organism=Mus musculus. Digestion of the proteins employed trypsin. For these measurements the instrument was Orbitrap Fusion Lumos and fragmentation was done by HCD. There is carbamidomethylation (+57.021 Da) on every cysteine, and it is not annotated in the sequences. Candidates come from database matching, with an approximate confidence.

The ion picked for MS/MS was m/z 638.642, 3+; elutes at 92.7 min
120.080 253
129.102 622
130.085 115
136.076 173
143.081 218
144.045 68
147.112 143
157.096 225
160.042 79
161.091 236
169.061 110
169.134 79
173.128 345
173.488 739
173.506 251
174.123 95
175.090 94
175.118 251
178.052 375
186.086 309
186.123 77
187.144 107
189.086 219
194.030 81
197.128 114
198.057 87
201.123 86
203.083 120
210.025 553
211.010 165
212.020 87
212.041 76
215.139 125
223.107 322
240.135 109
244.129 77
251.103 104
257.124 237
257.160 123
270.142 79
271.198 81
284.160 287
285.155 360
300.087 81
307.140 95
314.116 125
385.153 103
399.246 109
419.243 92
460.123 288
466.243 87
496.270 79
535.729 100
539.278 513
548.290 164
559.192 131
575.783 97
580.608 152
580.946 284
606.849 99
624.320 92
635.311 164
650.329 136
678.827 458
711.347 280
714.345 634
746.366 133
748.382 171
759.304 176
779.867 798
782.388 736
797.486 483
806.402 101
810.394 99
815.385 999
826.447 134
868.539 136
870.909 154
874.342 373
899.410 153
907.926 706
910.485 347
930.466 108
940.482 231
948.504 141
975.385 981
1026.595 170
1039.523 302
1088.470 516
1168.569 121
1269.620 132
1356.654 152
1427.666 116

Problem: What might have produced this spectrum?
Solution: VGQAMASTEEKAYEIMR, 99%

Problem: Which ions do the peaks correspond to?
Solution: y_14++ at 815.39; y_13++ at 779.87; y_6 at 782.39; y_16++ at 907.93; y_12++ at 714.35; a_2 at 129.10; y_11++ at 678.83; b_3 at 285.16; y_7 at 910.49; y_8 at 1039.52; y_5 at 711.35; y_1 at 175.12; internal GQA at 257.12; b_2 at 157.10; immonium Y at 136.08; y_4 at 548.29; y_10++ at 635.31; y_15-NH3++ at 870.91; y_16-NH3++ at 899.41; y_11 at 1356.65; y_10 at 1269.62; a_3 at 257.16; y_9 at 1168.57; y_12 at 1427.67; y_9-H2O++ at 575.78; y_3 at 419.24